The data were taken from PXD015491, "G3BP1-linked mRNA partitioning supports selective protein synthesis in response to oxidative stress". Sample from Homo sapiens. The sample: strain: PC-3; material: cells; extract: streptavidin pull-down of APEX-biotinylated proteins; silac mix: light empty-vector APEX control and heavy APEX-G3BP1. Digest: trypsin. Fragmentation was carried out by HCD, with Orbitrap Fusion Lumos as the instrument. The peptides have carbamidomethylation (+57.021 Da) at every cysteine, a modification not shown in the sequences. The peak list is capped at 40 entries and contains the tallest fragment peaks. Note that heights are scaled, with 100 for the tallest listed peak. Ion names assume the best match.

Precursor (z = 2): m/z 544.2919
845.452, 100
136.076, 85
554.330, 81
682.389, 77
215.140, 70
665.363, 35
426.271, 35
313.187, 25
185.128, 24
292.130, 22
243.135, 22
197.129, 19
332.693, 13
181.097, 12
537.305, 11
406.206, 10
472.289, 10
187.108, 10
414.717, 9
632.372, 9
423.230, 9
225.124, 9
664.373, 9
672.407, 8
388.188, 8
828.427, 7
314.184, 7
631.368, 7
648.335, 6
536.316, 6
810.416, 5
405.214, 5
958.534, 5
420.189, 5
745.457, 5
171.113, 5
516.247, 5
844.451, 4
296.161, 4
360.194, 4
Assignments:
| m/z | ion |
|---|---|
| 185.128 | y1 +R[Label:13C(6)15N(4)] |
| 313.187 | y2 +Q |
| 426.271 | y3 +L |
| 554.330 | y4 +Q |
| 682.389 | y5 +Q |
| 845.452 | y6 +Y |
| 423.230 | y6 2+ |
| 958.534 | y7 +L |
| 243.135 | b2 +EL |
| 296.161 | y2-NH3 |
| 536.316 | y4-H2O |
| 537.305 | y4-NH3 |
| 665.363 | y5-NH3 |
| 828.427 | y6-NH3 |
| 414.717 | y6-NH3 2+ |
| 225.124 | b2-H2O |
| 388.188 | b3-H2O |
| 516.247 | b4-H2O |
| 215.140 | a2 |
| 292.130 | internal YQ |
| 405.214 | internal LYQ |
| 420.189 | internal YQQ |
| 136.076 | imm(Y) |
Interpretation: ELYQQLQR[Label:13C(6)15N(4)], probability 99%
Formula: C41[13C]6H76N10[15N]4O15; Calculated mass: 1086.5697 Da; Bond coverage: 7 of 7; Protein's organism: Homo sapiens; Observed mass: 1086.569 Da; Residues whose order the peaks leave open: none